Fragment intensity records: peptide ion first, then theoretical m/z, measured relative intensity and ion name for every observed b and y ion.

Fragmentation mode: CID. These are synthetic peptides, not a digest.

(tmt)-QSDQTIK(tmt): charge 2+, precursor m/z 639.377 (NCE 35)
(358.229 212) b1, (376.276 424) y1, (445.261 30) b2, (489.360 151) y2, (560.288 1000) b3,
(590.407 151) y3, (688.346 121) b4, (718.466 576) y4, (789.394 151) b5, (833.493 61) y5,
(902.478 273) b6, (920.525 364) y6

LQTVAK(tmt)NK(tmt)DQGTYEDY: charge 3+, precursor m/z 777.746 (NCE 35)
(242.150 40) b2, (297.108 70) y2, (343.198 30) b3, (426.151 50) y3, (435.784 20) b6^2+,
(442.266 10) b4, (513.303 10) b5, (589.214 100) y4, (671.435 370) b8^2+, (674.317 120) y9^2+,
(690.262 50) y5, (728.948 670) b9^2+, (731.338 60) y10^2+, (747.283 150) y6, (792.977 540) b10^2+,
(821.488 210) b11^2+, (870.561 30) b6, (872.012 480) b12^2+, (875.342 230) y7, (909.967 180) y11^2+,
(945.486 610) y12^2+, (953.544 510) b13^2+, (984.604 20) b7, (990.369 80) y8, (995.020 140) y13^2+,
(1018.065 330) b14^2+, (1045.544 1000) y14^2+, (1075.578 80) b15^2+, (1109.573 20) y15^2+, (1347.627 30) y9,
(1461.670 50) y10

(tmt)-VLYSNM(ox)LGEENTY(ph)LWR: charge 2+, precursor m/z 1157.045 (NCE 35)
(329.239 240) b1, (361.198 130) y2, (442.323 550) b2, (474.282 260) y3, (605.386 520) b3,
(624.258 50) y9^2+, (692.418 400) b4, (717.312 400) y4, (754.318 90) y11^2+, (806.461 510) b5,
(811.339 100) y12^2+, (818.360 260) y5, (854.855 500) y13^2+, (932.403 560) y6, (936.387 140) y14^2+,
(953.496 520) b6, (992.929 200) y15^2+, (1061.445 390) y7, (1066.580 930) b7, (1123.602 660) b8,
(1190.488 150) y8, (1247.509 1000) y9, (1252.645 570) b9, (1360.593 800) y10, (1381.687 500) b10,
(1495.730 300) b11, (1507.629 200) y11, (1596.778 180) b12, (1621.672 160) y12, (1708.704 360) y13,
(1839.807 200) b13, (1871.767 320) y14, (1952.891 120) b14, (1984.851 320) y15

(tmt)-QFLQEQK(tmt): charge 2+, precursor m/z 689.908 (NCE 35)
(358.229 540) b1, (376.276 320) y1, (504.334 560) y2, (505.297 640) b2, (618.381 500) b3,
(633.377 450) y3, (746.440 380) b4, (761.435 580) y4, (874.520 560) y5, (875.482 760) b5,
(1003.541 250) b6, (1021.588 1000) y6

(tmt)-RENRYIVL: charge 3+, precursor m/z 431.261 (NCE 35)
(132.102 111) y1, (193.639 111) b1^2+, (231.170 222) y2, (258.161 111) b2^2+, (474.764 333) b5^2+,
(531.306 1000) b6^2+, (580.841 555) b7^2+

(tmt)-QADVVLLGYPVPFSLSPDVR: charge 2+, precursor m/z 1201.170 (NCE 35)
(358.229 50) b1, (429.266 70) b2, (486.267 30) y4, (544.293 680) b3, (573.299 50) y5,
(643.361 410) b4, (686.383 30) y6, (688.864 10) y12^2+, (742.430 710) b5, (773.415 70) y7,
(855.514 870) b6, (920.484 20) y8, (968.598 740) b7, (1017.536 530) y9, (1022.559 10) y19^2+,
(1025.619 530) b8, (1116.605 40) y10, (1188.683 200) b9, (1213.658 720) y11, (1285.735 30) b10,
(1376.721 270) y12, (1384.804 190) b11, (1433.742 1000) y13, (1546.826 380) y14, (1628.925 20) b13,
(1659.911 310) y15, (1715.957 10) b14, (1758.979 160) y16, (1829.041 30) b15, (1858.047 200) y17,
(1916.073 40) b16, (1973.074 50) y18

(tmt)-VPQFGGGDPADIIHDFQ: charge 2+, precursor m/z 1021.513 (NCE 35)
(329.239 80) b1, (479.735 20) y8^2+, (528.261 30) y9^2+, (546.231 180) y4, (554.350 30) b3,
(642.796 10) y12^2+, (659.315 180) y5, (701.418 40) b4, (758.440 30) b5, (772.399 100) y6,
(815.461 20) b6, (817.430 110) b14^2+, (857.397 50) y16^2+, (872.483 20) b7, (874.944 600) b15^2+,
(887.426 30) y7, (948.478 290) b16^2+, (987.510 1000) b8, (1055.516 510) y9, (1155.600 50) b10,
(1270.627 320) b11, (1284.585 20) y12, (1341.607 30) y13, (1383.711 220) b12, (1488.675 30) y14,
(1496.795 410) b13, (1713.787 230) y16

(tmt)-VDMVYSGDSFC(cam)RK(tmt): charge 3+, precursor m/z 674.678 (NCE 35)
(266.692 10) y2^2+, (329.239 70) b1, (346.707 20) y3^2+, (376.276 150) y1, (420.242 10) y4^2+,
(444.266 250) b2, (463.758 1000) y5^2+, (521.271 30) y6^2+, (532.377 30) y2, (549.782 20) y7^2+,
(575.306 200) b3, (593.298 70) y8^2+, (692.407 20) y3, (724.364 160) y10^2+, (789.884 470) y11^2+,
(823.879 70) b12^2+, (837.438 100) b5, (839.476 30) y4, (847.397 290) y12^2+, (924.470 180) b6,
(926.508 40) y5, (981.491 20) b7, (1096.518 410) b8, (1098.556 60) y7, (1183.550 20) b9,
(1185.588 20) y8, (1348.652 20) y9